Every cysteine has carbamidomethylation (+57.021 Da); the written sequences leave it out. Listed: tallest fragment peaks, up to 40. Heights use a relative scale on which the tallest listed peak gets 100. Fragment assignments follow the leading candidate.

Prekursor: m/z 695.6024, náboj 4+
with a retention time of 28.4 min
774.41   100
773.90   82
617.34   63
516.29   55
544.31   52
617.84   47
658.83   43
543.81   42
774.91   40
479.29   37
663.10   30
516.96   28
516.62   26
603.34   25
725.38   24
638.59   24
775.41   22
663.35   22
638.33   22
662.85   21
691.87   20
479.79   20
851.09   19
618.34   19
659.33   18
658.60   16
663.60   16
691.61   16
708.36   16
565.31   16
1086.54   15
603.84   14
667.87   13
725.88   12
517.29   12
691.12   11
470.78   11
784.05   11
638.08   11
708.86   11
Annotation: 479.29 -> b8 2+ | 516.29 -> y14 3+ | 543.81 -> b9 2+ | 617.34 -> b10 2+ | 667.87 -> y12 2+ | 691.12 -> p-H2O 4+ | 725.38 -> y13 2+ | 773.90 -> y14 2+ | 1086.54 -> b9
Sequences that fit:
#1 KLRFPAEDEFPDLSAHNNHMAKVL: strong, 90%
Mods: none; Intensity explained: 31%; Cleavages seen: 5 of 23; Source protein: Creatine kinase B-type (CKB, P12277); Residues whose order the peaks leave open: K1-D8, L13-L24

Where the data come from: Biological source: Homo sapiens. Conditions of this sample: material: neural retina; clinical group: healthy (no visual impairment). Digest: chymotrypsin. Spectra were acquired on timsTOF Pro 2. Fragments were measured at unit resolution, so match them within 0.5 m/z.